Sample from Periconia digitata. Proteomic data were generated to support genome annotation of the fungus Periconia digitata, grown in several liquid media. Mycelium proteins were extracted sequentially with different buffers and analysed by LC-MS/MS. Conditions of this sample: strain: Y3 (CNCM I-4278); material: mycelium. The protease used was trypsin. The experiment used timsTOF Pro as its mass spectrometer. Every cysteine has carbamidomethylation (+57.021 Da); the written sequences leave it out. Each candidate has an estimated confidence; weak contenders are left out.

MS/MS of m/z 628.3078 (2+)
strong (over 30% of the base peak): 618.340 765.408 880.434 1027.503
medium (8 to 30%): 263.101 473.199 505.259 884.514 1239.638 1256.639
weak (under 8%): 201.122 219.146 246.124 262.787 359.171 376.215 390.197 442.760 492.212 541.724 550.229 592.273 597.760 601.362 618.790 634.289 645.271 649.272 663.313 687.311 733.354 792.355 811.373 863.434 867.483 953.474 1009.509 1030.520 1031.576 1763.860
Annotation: 376.215 y4 | 505.259 y5 +E | 618.340 y6 +L | 765.408 y7 +F | 880.434 y8 +D | 1027.503 y9 +F | 473.199 b4-H2O | 733.354 b6-H2O | 201.122 a2 | 263.101 internal FD | 390.197 internal FLE
Sequence: EVFDFLESAAK
P(correct): 0.99
PTMs: none
Molecular formula: C58H86N12O19
Share of listed intensity explained: 72%
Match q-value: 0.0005
Source protein: Aconitate hydratase, mitochondrial (PDIGIT_LOCUS11802, A0A9W4UMG1)